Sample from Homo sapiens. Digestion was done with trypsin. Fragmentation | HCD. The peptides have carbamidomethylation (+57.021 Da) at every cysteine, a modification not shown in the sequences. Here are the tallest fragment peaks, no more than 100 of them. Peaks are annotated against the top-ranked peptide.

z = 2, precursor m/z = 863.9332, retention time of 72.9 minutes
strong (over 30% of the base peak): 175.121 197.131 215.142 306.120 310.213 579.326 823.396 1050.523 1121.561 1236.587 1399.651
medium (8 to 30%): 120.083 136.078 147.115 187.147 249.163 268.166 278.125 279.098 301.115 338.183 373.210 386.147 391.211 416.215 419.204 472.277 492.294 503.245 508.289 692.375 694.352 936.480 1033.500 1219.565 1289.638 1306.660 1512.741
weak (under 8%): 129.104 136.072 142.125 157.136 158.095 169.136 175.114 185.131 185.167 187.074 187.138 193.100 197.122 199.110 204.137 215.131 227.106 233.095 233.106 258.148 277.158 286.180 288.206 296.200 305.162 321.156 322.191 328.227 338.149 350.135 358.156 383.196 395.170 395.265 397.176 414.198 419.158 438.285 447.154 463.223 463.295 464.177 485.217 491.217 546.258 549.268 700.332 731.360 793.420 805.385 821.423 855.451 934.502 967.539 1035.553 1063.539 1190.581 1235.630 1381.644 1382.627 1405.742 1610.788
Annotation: 136.078 (Imm-Y) | 158.095 (y1-NH3) | 175.121 (y1) | 187.147 (a2) | 197.131 (b2-H2O) | 215.142 (b2) | 279.098 (int YN[Deamidated]) | 301.115 (int N[Deamidated]AN) | 310.213 (b3-H2O) | 321.156 (y2-NH3) | 328.227 (b3) | 338.183 (y2) | 350.135 (int YN[Deamidated]A) | 414.198 (int N[Deamidated]ANI) | 463.223 (int IYN[Deamidated]A) | 464.177 (int YN[Deamidated]AN) | 508.289 (y4) | 579.326 (y5) | 694.352 (y6) | 700.332 (y12++) | 805.385 (y7-H2O) | 823.396 (y7) | 936.480 (y8) | 1050.523 (y9) | 1121.561 (y10) | 1236.587 (y11) | 1381.644 (y12-H2O) | 1382.627 (y12-NH3) | 1399.651 (y12) | 1512.741 (y13)
First choice: LTIYN[Deamidated]ANIEDAGIYR
Est. probability: 0.99
Monoisotopic mass: 1725.8574 Da
Intensity explained: 61%
Bonds covered: 12 of 14
Protein: Neural cell adhesion molecule 2 (NCAM2, O15394)
Protein positions: 78-92
Neutral mass: 1725.852 Da
Order not shown by the fragments: L1-T2, G12-I13